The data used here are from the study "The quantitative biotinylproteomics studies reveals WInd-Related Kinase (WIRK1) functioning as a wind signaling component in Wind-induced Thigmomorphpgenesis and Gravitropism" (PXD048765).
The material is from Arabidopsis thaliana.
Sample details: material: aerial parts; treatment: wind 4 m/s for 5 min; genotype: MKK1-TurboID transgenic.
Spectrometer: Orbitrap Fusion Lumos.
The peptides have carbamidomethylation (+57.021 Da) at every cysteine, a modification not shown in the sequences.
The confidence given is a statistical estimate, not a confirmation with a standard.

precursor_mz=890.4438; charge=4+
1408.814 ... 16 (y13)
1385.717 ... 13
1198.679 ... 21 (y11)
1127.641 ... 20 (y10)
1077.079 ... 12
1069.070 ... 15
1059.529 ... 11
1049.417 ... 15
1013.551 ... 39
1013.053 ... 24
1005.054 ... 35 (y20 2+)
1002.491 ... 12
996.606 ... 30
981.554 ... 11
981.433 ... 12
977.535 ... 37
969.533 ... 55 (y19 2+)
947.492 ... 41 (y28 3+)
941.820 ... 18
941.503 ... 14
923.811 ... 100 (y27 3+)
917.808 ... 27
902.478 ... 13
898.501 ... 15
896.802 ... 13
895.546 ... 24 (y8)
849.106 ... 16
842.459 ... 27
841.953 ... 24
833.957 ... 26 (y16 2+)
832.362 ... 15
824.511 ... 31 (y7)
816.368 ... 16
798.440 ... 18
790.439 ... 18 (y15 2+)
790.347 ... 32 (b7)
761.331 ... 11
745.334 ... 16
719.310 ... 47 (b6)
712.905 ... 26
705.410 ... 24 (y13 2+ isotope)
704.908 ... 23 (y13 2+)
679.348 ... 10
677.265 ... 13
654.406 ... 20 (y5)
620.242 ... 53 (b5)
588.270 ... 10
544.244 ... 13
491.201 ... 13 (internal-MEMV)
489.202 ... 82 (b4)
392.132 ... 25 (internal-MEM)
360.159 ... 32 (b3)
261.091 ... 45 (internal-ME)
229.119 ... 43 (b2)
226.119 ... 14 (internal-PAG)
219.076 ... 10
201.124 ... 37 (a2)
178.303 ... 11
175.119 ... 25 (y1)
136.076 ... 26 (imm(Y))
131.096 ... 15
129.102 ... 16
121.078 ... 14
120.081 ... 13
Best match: DIMEMVAPAGPM(+15.99)YQAGTLSGNPLAMTAGIHTLKR
Estimated confidence: 0.90
Could also be: DIMEMVAPAGPMYQAGTLSGNPLAM(+15.99)TAGIHTLKR (0.05)
Chemical formula: C153H252N42O47S4; Calculated monoisotopic mass: 3557.7503 Da; Precursor error: -1.2 ppm; Explained intensity: 60%; Backbone bonds with an ion: 17 of 33; Observed mass: 3557.746 Da; Residues whose order the peaks leave open: D1-I2, P8-Q14, G16-L18, G20-N21, P22-L23, M25-T26, G28-I29, H30-K33